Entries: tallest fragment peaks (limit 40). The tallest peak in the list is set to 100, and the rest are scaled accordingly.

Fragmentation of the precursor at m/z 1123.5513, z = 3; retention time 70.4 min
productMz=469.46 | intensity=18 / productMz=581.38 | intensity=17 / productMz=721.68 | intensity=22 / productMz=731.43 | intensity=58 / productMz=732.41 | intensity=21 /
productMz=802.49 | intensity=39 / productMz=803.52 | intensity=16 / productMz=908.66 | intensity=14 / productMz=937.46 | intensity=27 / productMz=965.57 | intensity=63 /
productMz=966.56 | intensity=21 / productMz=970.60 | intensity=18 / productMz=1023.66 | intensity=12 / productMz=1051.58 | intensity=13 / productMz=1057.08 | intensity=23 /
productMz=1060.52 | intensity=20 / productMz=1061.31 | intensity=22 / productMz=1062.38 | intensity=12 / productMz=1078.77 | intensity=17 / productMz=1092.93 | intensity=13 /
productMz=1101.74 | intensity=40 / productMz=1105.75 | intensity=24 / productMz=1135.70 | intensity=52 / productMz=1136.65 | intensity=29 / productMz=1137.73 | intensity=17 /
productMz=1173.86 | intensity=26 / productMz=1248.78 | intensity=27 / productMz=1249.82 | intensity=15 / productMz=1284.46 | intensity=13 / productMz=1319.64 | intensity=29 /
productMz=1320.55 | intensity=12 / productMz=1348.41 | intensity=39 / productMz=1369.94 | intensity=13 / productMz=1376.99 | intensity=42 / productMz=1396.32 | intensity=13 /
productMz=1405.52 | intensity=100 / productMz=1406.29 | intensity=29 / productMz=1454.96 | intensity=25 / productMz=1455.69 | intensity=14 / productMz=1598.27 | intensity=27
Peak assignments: 581.38 -> y5; 937.46 -> y8; 469.46 -> y8(2+); 721.68 -> y12(2+); 1173.86 -> y20(2+); 1348.41 -> y23(2+); 1376.99 -> y24(2+); 1405.52 -> y25(2+); 1454.96 -> y26(2+); 1057.08 -> y28(3+); 908.66 -> b9; 1023.66 -> b10; 1396.32 -> y25-H2O(2+)
Potential peptides:
- SLFLVGGPHDASLQQVYDEFIDEARPHGDR (90%)
PTMs: none
Mass error: +2.9 ppm
Explained intensity: 36%
Backbone bonds with an ion: 10 of 29
Protein match: Peptidase family S51 (H641_02633, U1FDI0)
Protein positions: 2-31
Taxon: Cutibacterium granulosum
Observed mass: 3367.632 Da
Order not shown by the fragments: S1-L2, F3-L4, P8-H9, A11-D18, E19-D22, E23-R25, P26-R30

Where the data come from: The sample derives from Cutibacterium granulosum DSM 20700. Peptides were generated by digestion with trypsin. Fragment spectra were generated by CID and measured on Orbitrap Fusion Lumos. Fragments were measured at unit resolution, so match them within 0.5 m/z.